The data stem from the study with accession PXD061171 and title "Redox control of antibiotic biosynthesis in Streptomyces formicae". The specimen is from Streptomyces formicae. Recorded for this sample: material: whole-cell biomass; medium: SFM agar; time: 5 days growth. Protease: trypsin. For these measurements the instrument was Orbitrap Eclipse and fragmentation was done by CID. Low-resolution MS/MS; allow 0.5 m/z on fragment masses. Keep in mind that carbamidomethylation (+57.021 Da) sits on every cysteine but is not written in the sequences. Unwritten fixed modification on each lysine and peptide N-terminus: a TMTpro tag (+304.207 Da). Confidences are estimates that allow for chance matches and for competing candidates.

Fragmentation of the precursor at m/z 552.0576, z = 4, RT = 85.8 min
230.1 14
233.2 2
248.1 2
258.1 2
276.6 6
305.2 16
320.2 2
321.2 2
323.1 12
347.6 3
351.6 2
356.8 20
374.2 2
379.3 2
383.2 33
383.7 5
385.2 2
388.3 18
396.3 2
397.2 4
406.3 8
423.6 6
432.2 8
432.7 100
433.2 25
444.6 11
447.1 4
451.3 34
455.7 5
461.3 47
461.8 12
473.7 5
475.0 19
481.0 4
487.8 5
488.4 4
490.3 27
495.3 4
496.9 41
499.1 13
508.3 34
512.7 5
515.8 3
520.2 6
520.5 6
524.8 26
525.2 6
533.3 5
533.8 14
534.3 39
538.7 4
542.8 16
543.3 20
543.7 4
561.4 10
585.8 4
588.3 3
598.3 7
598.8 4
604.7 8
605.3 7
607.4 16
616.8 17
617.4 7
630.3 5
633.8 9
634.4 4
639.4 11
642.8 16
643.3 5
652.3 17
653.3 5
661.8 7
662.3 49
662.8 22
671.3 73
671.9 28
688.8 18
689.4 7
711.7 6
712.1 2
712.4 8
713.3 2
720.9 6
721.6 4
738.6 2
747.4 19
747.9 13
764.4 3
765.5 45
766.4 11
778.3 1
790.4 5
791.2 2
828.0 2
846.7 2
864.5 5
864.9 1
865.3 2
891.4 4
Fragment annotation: 451.3 -> y1, 712.4 -> y3, 356.8 -> y3++, 543.3 -> y7++, 607.4 -> y8++, 642.8 -> y9++, 671.3 -> y10++, 720.9 -> y11++, 652.3 -> b3, 765.5 -> b4, 864.5 -> b5, 496.9 -> b7++, 561.4 -> b8++, 604.7 -> b9++, 639.4 -> b10-H2O++, 688.8 -> b11-H2O++, 495.3 -> a2, 747.4 -> b12++ or b4-H2O, 653.3 -> b3 iso1, 713.3 -> y3 iso1, 766.4 -> b4 iso1
Best match: FAELVGAESSVVCTK
ID confidence: 99%
Lower-ranked matches: nothing close
Modified residues: only the fixed ones
Formula: C85[13C]14H163N19[15N]4O30S
Matched intensity: 32%
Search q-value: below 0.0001
Protein match: Probable subtilase-type protease inhibitor (sti, A0A291Q0S2)
Residues: 90-104
Taxon: Streptomyces formicae